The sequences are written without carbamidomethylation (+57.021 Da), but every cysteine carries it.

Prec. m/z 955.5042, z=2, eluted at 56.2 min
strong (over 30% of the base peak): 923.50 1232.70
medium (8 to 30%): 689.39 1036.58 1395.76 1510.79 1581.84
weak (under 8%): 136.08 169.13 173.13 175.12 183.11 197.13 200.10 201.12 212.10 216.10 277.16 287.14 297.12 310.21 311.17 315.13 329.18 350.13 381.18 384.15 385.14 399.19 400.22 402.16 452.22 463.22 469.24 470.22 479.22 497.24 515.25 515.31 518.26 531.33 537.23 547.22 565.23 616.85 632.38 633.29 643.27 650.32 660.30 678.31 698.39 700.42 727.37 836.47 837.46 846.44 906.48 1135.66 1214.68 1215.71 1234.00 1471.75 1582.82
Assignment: LSQADYPVISFGTGSLVR (confidence 0.99)
Modifications: none; Monoisotopic mass: 1908.9945 Da; Precursor error: -0.4 ppm; Intensity explained: 82%; Bonds covered: 12 of 17; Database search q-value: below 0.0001; Observed mass: 1908.994 Da
Peaks accounted for:
- imm. Y, 136.08
- PV-CO internal, 169.13
- a2, 173.13
- y1, 175.12
- b2-H2O, 183.11
- PV internal, 197.13
- QA internal, 200.10
- b2, 201.12
- SQ internal, 216.10
- SQA internal, 287.14
- PVI internal, 310.21
- b3-H2O, 311.17
- QAD internal, 315.13
- b3, 329.18
- ADY internal, 350.13
- b4, 400.22
- SQAD internal, 402.16
- b5-H2O, 497.24
- b5, 515.25
- y5, 531.33
- y12++, 616.85
- a6, 650.32
- b6-H2O, 660.30
- b6, 678.31
- y7, 689.39
- y13++, 698.39
- y8, 836.47
- y16-H2O++, 846.44
- y9-NH3, 906.48
- y9, 923.50
- y10, 1036.58
- y11, 1135.66
- y12-H2O, 1214.68
- y12, 1232.70
- y13, 1395.76
- y14, 1510.79
- y15, 1581.84

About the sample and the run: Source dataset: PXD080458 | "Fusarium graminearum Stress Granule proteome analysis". Sample organism: Fusarium graminearum. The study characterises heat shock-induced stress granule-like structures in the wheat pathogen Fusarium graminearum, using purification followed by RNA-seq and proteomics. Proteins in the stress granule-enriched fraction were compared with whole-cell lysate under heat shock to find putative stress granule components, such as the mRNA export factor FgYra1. The sample: extract: stress granule-enriched fraction. Proteolysis was carried out with trypsin. Mass spectrometer used: Q Exactive.